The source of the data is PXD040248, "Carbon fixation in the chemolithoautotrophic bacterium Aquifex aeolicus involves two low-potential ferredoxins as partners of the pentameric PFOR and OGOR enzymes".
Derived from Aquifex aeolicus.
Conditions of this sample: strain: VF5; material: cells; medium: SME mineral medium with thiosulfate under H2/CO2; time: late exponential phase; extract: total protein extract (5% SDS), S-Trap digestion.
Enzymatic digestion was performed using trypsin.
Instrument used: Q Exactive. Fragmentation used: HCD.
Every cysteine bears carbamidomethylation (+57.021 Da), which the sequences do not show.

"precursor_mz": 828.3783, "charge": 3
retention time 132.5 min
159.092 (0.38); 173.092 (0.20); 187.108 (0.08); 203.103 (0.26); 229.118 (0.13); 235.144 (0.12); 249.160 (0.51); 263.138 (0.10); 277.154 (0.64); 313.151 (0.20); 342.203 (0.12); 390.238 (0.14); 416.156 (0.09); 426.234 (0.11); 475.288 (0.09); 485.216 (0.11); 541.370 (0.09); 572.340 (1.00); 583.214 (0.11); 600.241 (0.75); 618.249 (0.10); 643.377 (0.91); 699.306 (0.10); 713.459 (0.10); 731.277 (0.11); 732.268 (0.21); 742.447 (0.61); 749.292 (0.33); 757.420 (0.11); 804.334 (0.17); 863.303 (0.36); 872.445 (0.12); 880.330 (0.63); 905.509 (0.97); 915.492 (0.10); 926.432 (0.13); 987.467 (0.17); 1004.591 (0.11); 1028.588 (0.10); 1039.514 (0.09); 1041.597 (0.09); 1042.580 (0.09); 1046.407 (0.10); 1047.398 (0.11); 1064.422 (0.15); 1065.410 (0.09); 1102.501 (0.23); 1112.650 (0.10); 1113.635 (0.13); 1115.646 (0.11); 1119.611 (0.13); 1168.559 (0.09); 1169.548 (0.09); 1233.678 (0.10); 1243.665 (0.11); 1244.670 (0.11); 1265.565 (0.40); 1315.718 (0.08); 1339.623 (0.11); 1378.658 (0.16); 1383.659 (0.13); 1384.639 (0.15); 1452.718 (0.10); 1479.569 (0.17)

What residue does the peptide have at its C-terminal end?
K, that is, lysine.

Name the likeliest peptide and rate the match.
#1 MPENNYMPSWNDVYVAPSQIK	fairly high, 90%

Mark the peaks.
immonium W at 159.092; internal-VY-CO at 235.144; internal-VY at 263.138; internal-PSQ at 313.151; internal-WND at 416.156; internal-PSQI at 426.234; y4 at 475.288; internal-PSWN at 485.216; y5 at 572.340; internal-PSWND at 600.241; internal-PENNY at 618.249; y6 at 643.377; internal-PSWNDV at 699.306; b6-H2O at 731.277; b6-NH3 at 732.268; y7 at 742.447; b6 at 749.292; b7-NH3 at 863.303; b7 at 880.330; y8 at 905.509; b9-H2O at 1046.407; b9-NH3 at 1047.398; b9 at 1064.422; y10 at 1119.611; b12 at 1479.569

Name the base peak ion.
Peak at m/z 572.340, assigned y5: the last 5 residues (PSQIK), charge 1+.

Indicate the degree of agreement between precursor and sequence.
Calculated m/z 828.3838 implies an error of -6.7 ppm.

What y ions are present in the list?
y4, y5, y6, y7, y8 and y10.

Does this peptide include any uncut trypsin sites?
It has none.